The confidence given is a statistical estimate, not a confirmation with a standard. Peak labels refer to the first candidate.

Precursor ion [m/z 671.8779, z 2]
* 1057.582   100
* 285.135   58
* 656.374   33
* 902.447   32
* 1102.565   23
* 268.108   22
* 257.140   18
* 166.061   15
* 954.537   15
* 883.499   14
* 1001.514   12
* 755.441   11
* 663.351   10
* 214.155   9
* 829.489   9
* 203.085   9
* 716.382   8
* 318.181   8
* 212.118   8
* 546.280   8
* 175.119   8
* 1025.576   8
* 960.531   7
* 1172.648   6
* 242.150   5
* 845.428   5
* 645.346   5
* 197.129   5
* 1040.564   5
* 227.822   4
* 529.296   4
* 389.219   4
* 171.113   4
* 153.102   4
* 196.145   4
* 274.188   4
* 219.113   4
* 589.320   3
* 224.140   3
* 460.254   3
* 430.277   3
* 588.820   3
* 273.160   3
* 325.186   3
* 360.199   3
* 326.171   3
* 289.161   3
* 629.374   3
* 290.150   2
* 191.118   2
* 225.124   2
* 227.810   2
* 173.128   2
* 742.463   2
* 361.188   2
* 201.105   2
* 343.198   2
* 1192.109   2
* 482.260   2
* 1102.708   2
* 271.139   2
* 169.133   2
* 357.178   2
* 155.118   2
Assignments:
mz,ion
175.119,y(1) +R
430.277,y(4) +AAL
656.374,y(6) +PE
755.441,y(7) +V
883.499,y(8) +Q
954.537,y(9) +A
1025.576,y(10) +A
1172.648,y(11) +F
171.113,b(2) +AV
318.181,b(3) +F
389.219,b(4) +A
460.254,b(5) +A
153.102,b(2)-H2O
271.139,int AAQ
290.150,int FAA
325.186,int QVP
326.171,int VPE
482.260,int PEAAL
Call: AVFAAQVPEAALR, probability 99%
Modified residues: none
Cleavages seen: 8 of 12
Measured neutral mass: 1341.741 Da
Order not fixed by the main ion series: A1-V2, P8-E9, A10-L12
Likely also present: QLTVGEAVWAGGR, charge 2, m/z 672.35; its peaks: b(2) 242.150, y(3) 289.161, b(3) 343.198, y(4) 360.199, y(5) 546.280, y(6) 645.346, y(7) 716.382, y(8) 845.428, y(9) 902.447, y(10) 1001.514, y(11) 1102.565

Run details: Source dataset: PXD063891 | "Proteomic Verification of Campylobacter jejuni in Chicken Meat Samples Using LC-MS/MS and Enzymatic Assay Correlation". Experimental condition: material: bacterial colonies isolated from retail chicken meat; medium: selective agar, microaerobic, 37 °C; extract: whole-cell lysate, in-gel trypsin digest. Cleavage enzyme: trypsin. Instrument for these spectra: Orbitrap Exploris 240.